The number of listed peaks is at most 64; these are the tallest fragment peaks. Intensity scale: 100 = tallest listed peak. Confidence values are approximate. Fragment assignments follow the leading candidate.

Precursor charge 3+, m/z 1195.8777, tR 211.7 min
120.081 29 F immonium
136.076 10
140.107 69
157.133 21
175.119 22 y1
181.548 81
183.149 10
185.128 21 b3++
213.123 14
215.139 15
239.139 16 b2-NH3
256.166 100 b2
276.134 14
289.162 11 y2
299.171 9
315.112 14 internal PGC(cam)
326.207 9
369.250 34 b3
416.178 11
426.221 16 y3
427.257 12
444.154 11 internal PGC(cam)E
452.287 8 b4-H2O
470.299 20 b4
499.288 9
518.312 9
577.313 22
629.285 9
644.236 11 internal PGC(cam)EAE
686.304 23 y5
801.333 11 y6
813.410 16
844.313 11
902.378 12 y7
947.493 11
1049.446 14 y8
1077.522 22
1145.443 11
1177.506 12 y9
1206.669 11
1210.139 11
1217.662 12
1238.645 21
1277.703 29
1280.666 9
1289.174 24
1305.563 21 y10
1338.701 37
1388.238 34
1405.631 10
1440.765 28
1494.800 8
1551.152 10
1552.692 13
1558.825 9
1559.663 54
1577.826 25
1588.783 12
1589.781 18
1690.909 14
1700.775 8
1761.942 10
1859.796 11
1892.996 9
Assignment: AK(prop)LTPGC(cam)EAEAETEAIC(cam)FFVQQFTDMEHNR
Assignment confidence: about even, 40%
Other candidates: none
Precursor neutral mass: 3584.611 Da

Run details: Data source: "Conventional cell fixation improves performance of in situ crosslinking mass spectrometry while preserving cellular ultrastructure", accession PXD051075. Species in the dataset: Escherichia coli and Homo sapiens. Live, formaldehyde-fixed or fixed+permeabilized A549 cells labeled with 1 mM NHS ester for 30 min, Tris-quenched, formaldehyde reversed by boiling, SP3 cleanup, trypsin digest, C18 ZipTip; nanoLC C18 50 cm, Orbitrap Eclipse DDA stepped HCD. Recorded for this sample: strain: A549; material: cells; treatment: 4% formaldehyde fixation; dose: 1 mM labeling reagent; time: 30 min labeling; medium: Ham's F-12K with 10% FBS. The peptides result from digestion with trypsin. Acquisition: HCD on Orbitrap Eclipse.